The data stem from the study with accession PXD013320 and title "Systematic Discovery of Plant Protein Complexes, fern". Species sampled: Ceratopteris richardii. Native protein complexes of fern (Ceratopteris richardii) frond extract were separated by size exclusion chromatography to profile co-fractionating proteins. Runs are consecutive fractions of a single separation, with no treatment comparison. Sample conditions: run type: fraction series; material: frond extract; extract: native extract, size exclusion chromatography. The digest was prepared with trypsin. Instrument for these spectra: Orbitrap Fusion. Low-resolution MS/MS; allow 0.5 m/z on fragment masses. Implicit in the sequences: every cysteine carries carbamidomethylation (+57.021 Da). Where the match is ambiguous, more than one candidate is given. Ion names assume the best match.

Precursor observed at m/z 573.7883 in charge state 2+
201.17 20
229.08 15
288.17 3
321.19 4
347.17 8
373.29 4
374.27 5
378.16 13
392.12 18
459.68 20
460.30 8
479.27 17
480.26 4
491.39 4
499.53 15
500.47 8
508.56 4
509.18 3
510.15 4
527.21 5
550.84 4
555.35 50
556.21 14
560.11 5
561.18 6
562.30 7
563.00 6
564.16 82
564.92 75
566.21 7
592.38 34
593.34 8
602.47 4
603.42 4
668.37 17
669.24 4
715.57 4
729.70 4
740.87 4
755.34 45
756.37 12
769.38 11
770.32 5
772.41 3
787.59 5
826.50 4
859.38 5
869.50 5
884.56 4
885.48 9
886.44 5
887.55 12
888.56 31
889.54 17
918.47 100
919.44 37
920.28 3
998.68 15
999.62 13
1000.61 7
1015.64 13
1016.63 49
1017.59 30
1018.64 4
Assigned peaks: 321.19 (y3+), 378.16 (y4+), 479.27 (y5+), 592.38 (y6+), 755.34 (y7+), 918.47 (y8+), 459.68 (y8++), 229.08 (b2+), 392.12 (b3+), 555.35 (b4+), 668.37 (b5+), 769.38 (b6+), 826.50 (b7+), 374.27 (b3-H2O+), 201.17 (a2+), 527.21 (a4+), 885.48 (a8+), 480.26 (y5+ M+1), 556.21 (b4+ M+1), 593.34 (y6+ M+1), 669.24 (b5+ M+1), 756.37 (y7+ M+1), 770.32 (b6+ M+1), 919.44 (y8+ M+1)
ID: DIYYITGSSK - confident
Chemical formula: C52H79N11O18 | Precursor mass error: +1.4 ppm | Matched intensity: 49% | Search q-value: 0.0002